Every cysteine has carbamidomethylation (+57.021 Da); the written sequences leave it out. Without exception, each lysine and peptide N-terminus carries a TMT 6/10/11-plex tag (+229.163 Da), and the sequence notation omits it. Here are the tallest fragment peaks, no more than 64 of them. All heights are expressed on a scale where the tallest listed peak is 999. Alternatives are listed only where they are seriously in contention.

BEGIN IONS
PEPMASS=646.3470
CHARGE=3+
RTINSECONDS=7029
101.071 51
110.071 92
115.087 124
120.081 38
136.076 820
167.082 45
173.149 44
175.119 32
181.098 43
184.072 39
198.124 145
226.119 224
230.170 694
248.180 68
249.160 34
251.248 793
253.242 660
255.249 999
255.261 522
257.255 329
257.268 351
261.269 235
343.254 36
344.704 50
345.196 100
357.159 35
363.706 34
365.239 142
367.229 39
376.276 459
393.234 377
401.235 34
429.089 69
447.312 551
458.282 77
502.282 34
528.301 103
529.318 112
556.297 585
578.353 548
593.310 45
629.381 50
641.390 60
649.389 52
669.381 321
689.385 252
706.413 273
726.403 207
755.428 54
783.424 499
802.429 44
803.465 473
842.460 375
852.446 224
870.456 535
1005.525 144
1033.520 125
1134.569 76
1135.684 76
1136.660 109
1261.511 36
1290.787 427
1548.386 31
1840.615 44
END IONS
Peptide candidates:
#1 YYIGGSYTPQMAK | secure
PTMs: only the fixed ones
Calculated monoisotopic mass: 1936.0170 Da
Precursor mass error: +1.1 ppm
Intensity explained: 59%
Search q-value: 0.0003
Observed mass: 1936.019 Da
Residues whose order the peaks leave open: none
Peak annotations: [(376.276, "y1"), (447.312, "y2"), (578.353, "y3"), (706.413, "y4"), (803.465, "y5"), (393.234, "b1"), (556.297, "b2"), (669.381, "b3"), (726.403, "b4"), (783.424, "b5"), (870.456, "b6"), (1033.520, "b7"), (1134.569, "b8"), (689.385, "y4-NH3"), (345.196, "y4-NH3++"), (852.446, "b6-H2O"), (365.239, "a1"), (528.301, "a2"), (641.390, "a3"), (755.428, "a5"), (842.460, "a6"), (1005.525, "a7"), (198.124, "internal PQ-CO"), (226.119, "internal PQ"), (357.159, "internal PQM"), (101.071, "Q immonium"), (136.076, "Y immonium"), (230.170, "cleaved tag")]

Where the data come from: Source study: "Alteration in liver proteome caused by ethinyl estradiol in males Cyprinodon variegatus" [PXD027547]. Organism of origin: Cyprinodon variegatus. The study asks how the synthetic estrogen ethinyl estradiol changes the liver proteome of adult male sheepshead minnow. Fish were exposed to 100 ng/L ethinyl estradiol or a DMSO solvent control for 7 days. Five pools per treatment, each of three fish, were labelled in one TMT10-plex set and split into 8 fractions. The sample: run type: fraction series; material: liver; sex: male; TMT mix: 5 ethinyl estradiol 100 ng/L pools and 5 solvent control (DMSO) pools; time: 7 days exposure. Cleavage enzyme: trypsin. The instrument was LTQ Orbitrap Elite.